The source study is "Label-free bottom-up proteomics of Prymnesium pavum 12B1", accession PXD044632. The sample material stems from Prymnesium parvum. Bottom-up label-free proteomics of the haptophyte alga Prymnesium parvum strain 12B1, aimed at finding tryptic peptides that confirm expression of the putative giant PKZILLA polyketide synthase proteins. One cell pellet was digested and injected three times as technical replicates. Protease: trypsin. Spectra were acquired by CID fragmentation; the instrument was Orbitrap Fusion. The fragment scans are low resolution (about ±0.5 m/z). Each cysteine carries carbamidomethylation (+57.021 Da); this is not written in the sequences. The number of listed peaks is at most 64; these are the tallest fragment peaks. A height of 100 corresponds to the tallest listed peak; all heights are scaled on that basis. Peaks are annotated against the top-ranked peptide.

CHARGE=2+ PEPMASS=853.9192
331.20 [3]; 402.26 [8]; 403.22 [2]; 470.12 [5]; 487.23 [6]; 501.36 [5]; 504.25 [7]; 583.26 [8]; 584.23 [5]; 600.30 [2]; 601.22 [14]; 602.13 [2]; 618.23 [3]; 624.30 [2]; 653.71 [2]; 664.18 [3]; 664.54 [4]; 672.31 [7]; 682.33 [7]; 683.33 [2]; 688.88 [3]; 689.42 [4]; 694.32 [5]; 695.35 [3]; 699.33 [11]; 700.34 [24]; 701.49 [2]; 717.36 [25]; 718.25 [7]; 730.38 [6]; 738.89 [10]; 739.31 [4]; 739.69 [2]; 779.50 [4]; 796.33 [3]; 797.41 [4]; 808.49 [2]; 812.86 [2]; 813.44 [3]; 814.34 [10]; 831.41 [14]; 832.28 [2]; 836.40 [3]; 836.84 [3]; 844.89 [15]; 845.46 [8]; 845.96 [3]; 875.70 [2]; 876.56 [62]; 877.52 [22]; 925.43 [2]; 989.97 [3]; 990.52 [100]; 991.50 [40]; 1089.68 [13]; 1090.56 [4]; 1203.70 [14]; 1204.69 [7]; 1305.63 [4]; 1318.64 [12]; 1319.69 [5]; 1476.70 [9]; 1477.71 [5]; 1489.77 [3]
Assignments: y3 at 331.20; y4 at 402.26; y4 13C at 403.22; y5 at 501.36; b5 at 504.25; b6-H2O at 600.30; b6-NH3 at 601.22; b6-NH3 13C at 602.13; b6 at 618.23; y6 at 664.54; a7 at 689.42; b7-H2O at 699.33; b7-NH3 at 700.34; b7-NH3 13C at 701.49; b7 at 717.36; b7 13C at 718.25; y14++ at 738.89; y7 at 779.50; b8-H2O at 813.44; b8-NH3 at 814.34; b8 at 831.41; b8 13C at 832.28; prec-H2O++ at 844.89; y8 at 876.56; y8 13C at 877.52; y9 at 990.52; y9 13C at 991.50; y10 at 1089.68; y10 13C at 1090.56; y11 at 1203.70; y11 13C at 1204.69; b12 at 1305.63; y12 at 1318.64; y12 13C at 1319.69; y14 at 1476.70; y14 13C at 1477.71; b14 at 1489.77
What it could be:
1) MVGTDNVNPDYVALAK (99%)
Formula: C74H119N19O25S
Monoisotopic mass: 1705.8345 Da
Matched intensity: 82%
Source protein: Acetolactate synthase (AB1Y20_005076, A0AB34J562)
Location: 531-546
Organism: Prymnesium parvum
Neutral mass: 1705.824 Da